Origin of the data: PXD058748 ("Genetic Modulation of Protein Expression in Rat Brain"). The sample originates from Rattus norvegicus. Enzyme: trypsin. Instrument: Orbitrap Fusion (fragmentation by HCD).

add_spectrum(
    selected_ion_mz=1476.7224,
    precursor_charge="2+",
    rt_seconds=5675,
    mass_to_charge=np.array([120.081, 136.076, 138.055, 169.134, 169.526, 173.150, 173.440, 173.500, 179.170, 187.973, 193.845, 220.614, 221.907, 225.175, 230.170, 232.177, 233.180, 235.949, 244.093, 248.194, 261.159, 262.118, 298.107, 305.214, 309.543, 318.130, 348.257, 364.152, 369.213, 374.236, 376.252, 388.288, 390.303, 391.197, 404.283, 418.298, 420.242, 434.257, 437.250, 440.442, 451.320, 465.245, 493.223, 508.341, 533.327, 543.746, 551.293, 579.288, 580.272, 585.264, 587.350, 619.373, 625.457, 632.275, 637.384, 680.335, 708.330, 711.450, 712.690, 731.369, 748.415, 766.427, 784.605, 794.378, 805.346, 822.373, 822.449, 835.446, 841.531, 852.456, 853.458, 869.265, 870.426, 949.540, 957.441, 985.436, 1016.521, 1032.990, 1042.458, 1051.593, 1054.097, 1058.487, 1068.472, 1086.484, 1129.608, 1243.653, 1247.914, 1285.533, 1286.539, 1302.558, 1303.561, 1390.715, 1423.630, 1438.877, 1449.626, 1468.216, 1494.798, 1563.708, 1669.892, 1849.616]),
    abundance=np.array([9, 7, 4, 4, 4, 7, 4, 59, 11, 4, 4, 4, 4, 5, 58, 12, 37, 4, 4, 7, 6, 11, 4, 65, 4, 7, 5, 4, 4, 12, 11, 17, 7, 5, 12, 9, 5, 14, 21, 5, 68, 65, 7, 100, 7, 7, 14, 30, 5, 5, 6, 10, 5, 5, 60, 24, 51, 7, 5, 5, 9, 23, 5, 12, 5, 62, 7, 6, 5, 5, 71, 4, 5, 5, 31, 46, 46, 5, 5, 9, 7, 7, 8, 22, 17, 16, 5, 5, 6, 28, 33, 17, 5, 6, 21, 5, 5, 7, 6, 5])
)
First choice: [TMTpro]-C[Carbamidomethyl]NENYTTDFIFNLYSEEGK[TMTpro] (fairly high, 90%)
Theoretical neutral mass: 2951.4144 Da; Cleavages seen: 17 of 18; Protein match: ATP-dependent 6-phosphofructokinase, muscle type (Pfkm, P47858); Position in protein: 631-649; Taxon: Rattus norvegicus
Fragment assignments:
* 120.081 = immonium F
* 136.076 = immonium Y
* 244.093 = internal NE
* 261.159 = internal FI
* 262.118 = internal FN
* 305.214 = intact tag
* 318.130 = internal TTD
* 364.152 = internal TDF
* 391.197 = internal NLY
* 437.250 = a1
* 451.320 = y1
* 465.245 = b1
* 508.341 = y2
* 551.293 = a2
* 579.288 = b2
* 619.373 = y3-H2O
* 637.384 = y3
* 680.335 = a3
* 708.330 = b3
* 748.415 = y4-H2O
* 766.427 = y4
* 794.378 = a4
* 805.346 = b4-NH3
* 822.373 = b4
* 835.446 = y5-H2O
* 853.458 = y5
* 957.441 = a5
* 985.436 = b5
* 1016.521 = y6
* 1058.487 = a6
* 1068.472 = b6-H2O
* 1086.484 = b6
* 1129.608 = y7
* 1243.653 = y8
* 1285.533 = b8-NH3
* 1286.539 = b8-NH3 13C
* 1302.558 = b8
* 1303.561 = b8 13C
* 1390.715 = y9
* 1449.626 = b9